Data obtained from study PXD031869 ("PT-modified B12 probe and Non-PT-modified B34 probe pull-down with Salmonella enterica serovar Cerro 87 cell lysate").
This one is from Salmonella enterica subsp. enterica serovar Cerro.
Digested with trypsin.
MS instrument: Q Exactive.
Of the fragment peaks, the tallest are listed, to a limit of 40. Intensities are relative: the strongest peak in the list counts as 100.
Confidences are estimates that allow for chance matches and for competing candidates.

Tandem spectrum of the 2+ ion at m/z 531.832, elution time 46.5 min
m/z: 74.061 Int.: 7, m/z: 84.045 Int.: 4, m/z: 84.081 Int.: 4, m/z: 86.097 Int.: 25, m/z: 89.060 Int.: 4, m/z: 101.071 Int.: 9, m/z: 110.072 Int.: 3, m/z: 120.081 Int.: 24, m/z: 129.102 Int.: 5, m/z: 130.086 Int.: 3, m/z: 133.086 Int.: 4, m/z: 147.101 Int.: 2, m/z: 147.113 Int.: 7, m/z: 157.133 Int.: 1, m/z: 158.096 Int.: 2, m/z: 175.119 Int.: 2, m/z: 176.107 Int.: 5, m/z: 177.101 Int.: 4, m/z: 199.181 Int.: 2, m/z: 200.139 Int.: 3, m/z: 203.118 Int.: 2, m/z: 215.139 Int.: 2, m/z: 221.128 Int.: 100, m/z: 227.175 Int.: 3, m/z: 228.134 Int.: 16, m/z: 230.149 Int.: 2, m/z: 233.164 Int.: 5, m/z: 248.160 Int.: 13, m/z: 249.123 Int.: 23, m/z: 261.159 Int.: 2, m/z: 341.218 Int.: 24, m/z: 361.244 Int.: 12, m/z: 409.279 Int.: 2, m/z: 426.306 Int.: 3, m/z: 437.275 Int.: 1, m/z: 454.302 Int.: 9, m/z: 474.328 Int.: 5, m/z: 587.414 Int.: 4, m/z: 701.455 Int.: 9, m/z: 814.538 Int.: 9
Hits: {"TFLNLIITK": 0.99}
PTMs: none; Formula: C51H87N11O13; Explained intensity: 87%; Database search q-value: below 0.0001; Observed mass: 1061.649 Da; Order not fixed by the main ion series: T1-F2
Annotation:
m/z: 74.061 Int.: 7 [a1+], m/z: 84.045 Int.: 4 [none], m/z: 84.081 Int.: 4 [Imm-K-NH3], m/z: 86.097 Int.: 25 [Imm-L/I], m/z: 89.060 Int.: 4 [none], m/z: 101.071 Int.: 9 [none], m/z: 110.072 Int.: 3 [none], m/z: 120.081 Int.: 24 [Imm-F], m/z: 129.102 Int.: 5 [y1-H2O+], m/z: 130.086 Int.: 3 [y1-NH3+], m/z: 133.086 Int.: 4 [none], m/z: 147.101 Int.: 2 [none], m/z: 147.113 Int.: 7 [y1+], m/z: 157.133 Int.: 1 [none], m/z: 158.096 Int.: 2 [none], m/z: 175.119 Int.: 2 [none], m/z: 176.107 Int.: 5 [none], m/z: 177.101 Int.: 4 [none], m/z: 199.181 Int.: 2 [internal-LI-CO], m/z: 200.139 Int.: 3 [internal-LN-CO], m/z: 203.118 Int.: 2 [none], m/z: 215.139 Int.: 2 [internal-IT], m/z: 221.128 Int.: 100 [a2+], m/z: 227.175 Int.: 3 [internal-LI], m/z: 228.134 Int.: 16 [internal-LN], m/z: 230.149 Int.: 2 [y2-H2O+], m/z: 233.164 Int.: 5 [internal-FL-CO], m/z: 248.160 Int.: 13 [y2+], m/z: 249.123 Int.: 23 [b2+], m/z: 261.159 Int.: 2 [internal-FL], m/z: 341.218 Int.: 24 [internal-LNL], m/z: 361.244 Int.: 12 [y3+], m/z: 409.279 Int.: 2 [none], m/z: 426.306 Int.: 3 [none], m/z: 437.275 Int.: 1 [none], m/z: 454.302 Int.: 9 [internal-LNLI], m/z: 474.328 Int.: 5 [y4+], m/z: 587.414 Int.: 4 [y5+], m/z: 701.455 Int.: 9 [y6+], m/z: 814.538 Int.: 9 [y7+]